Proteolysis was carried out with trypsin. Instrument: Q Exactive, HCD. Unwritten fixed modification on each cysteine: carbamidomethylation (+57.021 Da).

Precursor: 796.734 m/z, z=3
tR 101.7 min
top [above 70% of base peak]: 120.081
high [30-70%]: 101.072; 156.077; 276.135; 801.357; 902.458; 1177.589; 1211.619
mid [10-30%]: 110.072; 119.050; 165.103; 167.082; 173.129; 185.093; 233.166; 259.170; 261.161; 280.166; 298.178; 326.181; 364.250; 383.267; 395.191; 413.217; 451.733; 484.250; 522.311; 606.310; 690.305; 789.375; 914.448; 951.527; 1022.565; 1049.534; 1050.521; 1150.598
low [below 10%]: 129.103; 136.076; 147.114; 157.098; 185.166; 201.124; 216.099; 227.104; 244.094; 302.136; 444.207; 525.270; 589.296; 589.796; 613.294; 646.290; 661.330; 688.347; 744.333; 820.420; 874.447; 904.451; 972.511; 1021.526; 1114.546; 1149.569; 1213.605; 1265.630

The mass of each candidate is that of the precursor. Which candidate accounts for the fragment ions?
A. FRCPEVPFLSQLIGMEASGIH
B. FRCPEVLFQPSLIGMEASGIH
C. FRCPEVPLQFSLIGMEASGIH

The answer is B.

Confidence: confident
Assignments: y1 = 156.077; y3 = 326.181; y4 = 413.217; y5 = 484.250; y6 = 613.294; y7 = 744.333; y8 = 801.357; y9 = 914.448; y11 = 1114.546; y12 = 1211.619; y12++ = 606.310; b5 = 690.305; b6 = 789.375; b6++ = 395.191; b7 = 902.458; b7++ = 451.733; b8 = 1049.534; b8++ = 525.270; b9 = 1177.589; b9++ = 589.296; y13-H2O++ = 661.330; a8 = 1021.526; internal PS-CO = 157.098; internal PS-H2O = 167.082; internal SL-CO = 173.129; internal PS = 185.093; internal SL = 201.124; internal ASG = 216.099; internal PE = 227.104; internal LF-CO = 233.166; internal LF = 261.161; internal FQ = 276.135; internal PSL-H2O = 280.166; internal PSL = 298.178; imm. Q = 101.072; imm. H = 110.072; imm. F = 120.081; b9++ isotope = 589.796